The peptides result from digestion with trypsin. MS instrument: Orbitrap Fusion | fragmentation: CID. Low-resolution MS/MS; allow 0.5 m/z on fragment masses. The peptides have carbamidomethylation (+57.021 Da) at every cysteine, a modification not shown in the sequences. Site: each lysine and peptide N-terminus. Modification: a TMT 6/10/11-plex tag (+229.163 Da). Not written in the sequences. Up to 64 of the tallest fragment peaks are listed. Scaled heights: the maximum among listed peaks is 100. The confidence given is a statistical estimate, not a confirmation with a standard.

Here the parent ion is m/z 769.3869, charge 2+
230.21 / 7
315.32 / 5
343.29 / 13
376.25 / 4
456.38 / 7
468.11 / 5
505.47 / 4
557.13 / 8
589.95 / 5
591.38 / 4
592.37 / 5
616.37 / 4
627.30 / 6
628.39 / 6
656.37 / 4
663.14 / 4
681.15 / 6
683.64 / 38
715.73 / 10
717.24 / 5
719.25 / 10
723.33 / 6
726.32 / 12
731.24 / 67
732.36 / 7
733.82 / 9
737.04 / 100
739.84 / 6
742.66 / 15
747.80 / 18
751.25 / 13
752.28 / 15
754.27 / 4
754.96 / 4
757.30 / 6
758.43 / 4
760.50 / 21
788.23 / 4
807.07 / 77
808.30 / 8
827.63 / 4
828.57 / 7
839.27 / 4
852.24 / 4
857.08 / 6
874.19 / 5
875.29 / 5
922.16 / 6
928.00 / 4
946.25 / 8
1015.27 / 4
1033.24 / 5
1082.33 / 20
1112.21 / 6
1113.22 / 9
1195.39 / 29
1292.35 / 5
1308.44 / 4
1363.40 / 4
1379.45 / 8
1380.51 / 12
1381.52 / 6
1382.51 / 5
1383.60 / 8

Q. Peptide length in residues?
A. Number of residues: 12.

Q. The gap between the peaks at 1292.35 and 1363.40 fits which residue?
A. Measured gap 71.05 versus residue mass 71.04: a match to alanine (A).

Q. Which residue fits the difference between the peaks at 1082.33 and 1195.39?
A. A difference of 113.06 is observed; it matches leucine or isoleucine (L/I), residue mass 113.08.

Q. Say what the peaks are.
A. [(315.32, "a1"), (343.29, "b1"), (456.38, "b2"), (616.37, "b3"), (663.14, "y6"), (731.24, "b4"), (760.50, "precursor-H2O^2"), (788.23, "b5"), (807.07, "y8"), (875.29, "b6"), (922.16, "y9"), (946.25, "b7"), (1015.27, "b8-H2O"), (1033.24, "b8"), (1082.33, "y10"), (1195.39, "y11"), (1292.35, "b10"), (1363.40, "b11")]

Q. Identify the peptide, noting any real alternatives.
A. {"IICDGSASMQAR": 0.99}

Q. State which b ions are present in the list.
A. b1, b2, b3, b4, b5, b6, b7, b8, b10 and b11.

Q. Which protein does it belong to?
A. Interferon-related developmental regulator 1 (IFRD1, O00458), residues 176 to 187.